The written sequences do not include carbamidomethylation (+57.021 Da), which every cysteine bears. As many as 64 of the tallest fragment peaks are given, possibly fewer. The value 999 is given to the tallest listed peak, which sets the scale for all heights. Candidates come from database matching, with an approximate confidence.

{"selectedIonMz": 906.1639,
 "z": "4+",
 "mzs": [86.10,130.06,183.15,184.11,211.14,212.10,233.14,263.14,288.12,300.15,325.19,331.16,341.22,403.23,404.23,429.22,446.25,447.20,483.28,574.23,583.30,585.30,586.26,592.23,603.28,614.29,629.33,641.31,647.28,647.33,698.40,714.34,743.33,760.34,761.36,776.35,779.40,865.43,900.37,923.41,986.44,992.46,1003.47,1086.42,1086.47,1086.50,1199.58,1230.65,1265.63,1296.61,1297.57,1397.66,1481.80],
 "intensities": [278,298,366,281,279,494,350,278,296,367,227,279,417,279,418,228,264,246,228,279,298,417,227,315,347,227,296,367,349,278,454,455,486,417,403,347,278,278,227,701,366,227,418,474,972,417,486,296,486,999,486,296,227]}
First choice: ASPNSFWQPYIQTLPSEYDTPLYFEEDEVR
Assignment confidence: 60%
Observed mass: 3620.626 Da
Fragment assignments:
ion	m/z
y3	403.23
b6-H2O	586.26
int. PSEYD	592.23
int. PNSFWQ	760.34
y6	776.35
y7	923.41
y16-NH3 2+	986.44
y8	1086.47
y9	1199.58
y10	1296.61
y11	1397.66

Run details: The sample was prepared from Homo sapiens. The sample: strain: 201B7 induced pluripotent stem cell line (passage 32); material: cell lysate tryptic digest. The proteins had been digested by trypsin. The data come from TripleTOF 5600.